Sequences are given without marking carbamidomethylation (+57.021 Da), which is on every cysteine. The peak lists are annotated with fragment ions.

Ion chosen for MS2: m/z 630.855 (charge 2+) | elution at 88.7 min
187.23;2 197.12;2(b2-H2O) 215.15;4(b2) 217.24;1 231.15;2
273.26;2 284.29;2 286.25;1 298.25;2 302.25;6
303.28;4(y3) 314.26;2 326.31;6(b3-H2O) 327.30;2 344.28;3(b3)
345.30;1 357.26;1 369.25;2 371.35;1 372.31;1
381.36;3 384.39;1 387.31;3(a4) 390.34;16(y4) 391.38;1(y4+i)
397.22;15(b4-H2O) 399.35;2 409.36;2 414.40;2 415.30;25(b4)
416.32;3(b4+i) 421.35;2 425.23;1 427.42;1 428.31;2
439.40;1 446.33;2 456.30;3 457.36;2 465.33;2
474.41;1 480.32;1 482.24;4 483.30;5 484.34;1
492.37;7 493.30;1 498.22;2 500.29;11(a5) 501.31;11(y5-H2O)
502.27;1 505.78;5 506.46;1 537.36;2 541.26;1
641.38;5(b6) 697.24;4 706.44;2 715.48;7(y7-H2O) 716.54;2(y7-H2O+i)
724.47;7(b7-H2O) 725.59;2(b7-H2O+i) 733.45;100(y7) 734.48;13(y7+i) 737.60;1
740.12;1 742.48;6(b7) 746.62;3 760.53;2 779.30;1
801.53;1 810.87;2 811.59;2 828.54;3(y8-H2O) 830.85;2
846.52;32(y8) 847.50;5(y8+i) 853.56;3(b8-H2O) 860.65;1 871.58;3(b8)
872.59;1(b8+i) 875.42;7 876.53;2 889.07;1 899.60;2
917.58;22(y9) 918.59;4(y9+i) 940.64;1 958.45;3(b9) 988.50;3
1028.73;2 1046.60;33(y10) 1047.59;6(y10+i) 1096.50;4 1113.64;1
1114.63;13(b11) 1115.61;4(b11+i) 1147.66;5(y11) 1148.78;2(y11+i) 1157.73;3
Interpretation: ITEAILTESGVK
Confidence: 99%
Could also be: none in contention
Modifications: none | Molecular formula: C55H97N13O20 | Theoretical neutral mass: 1259.6973 Da | Bond coverage: 10 of 11 | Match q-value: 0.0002 | Protein: UDP-N-acetylmuramoylalanine--D-glutamate ligase (murD, Q6MIF8) | Organism: Bdellovibrio bacteriovorus | Observed mass: 1259.695 Da | Order not shown by the fragments: G10-V11

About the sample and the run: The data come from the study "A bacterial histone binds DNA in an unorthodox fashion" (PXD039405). Digestion was done with trypsin. Fragmentation = CID. MS2 resolution: low (0.5 m/z tolerance).